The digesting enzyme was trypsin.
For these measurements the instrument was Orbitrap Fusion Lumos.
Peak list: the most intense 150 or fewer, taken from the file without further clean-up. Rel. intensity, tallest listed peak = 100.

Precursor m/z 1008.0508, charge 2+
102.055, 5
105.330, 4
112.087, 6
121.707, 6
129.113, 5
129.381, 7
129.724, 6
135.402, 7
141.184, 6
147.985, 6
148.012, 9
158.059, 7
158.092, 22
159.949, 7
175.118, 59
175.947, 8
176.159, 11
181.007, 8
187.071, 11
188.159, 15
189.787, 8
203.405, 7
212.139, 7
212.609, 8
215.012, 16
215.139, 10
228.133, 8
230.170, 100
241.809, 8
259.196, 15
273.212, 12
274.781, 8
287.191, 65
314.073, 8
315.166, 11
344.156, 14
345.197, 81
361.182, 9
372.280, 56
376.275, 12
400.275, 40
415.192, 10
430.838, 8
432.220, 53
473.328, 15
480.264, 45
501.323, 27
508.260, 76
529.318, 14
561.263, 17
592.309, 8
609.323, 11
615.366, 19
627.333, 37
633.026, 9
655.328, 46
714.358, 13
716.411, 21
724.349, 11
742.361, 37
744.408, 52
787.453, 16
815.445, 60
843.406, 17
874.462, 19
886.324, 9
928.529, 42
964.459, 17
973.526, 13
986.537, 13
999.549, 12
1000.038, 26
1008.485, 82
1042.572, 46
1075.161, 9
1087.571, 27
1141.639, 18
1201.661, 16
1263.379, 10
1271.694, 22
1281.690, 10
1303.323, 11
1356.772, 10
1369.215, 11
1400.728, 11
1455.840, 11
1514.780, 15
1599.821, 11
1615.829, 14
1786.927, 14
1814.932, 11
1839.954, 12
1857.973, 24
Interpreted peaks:
imm. E	102.055
imm. R-NH3	112.087
imm. R	129.113
y1-NH3+	158.092
y1+	175.118
internal GE	187.071
internal LT	215.139
internal LN	228.133
tag ion	230.170
a1+	259.196
b1+	287.191
internal NVT	315.166
y3-NH3+	344.156
y3+	361.182
a2+	372.280
b2+	400.275
y4-NH3+	415.192
y4+	432.220
a3+	473.328
b3+	501.323
y5+	561.263
b4+	615.366
a5+	716.411
b5+	744.408
a6+	787.453
b6+	815.445
y8+	874.462
b7+	928.529
y9+	973.526
b8+	1042.572
y10+	1087.571
b9+	1141.639
y12+	1271.694
y13+	1400.728
y14+	1514.780
y15+	1615.829
First choice: (+229.16)-GLTNEALNVTLVEAGER
Match confidence: confident, 99%
Competing matches: none in contention
Molecular formula: C83[13C]4H148N23[15N]O30
Mass error: -1.4 ppm
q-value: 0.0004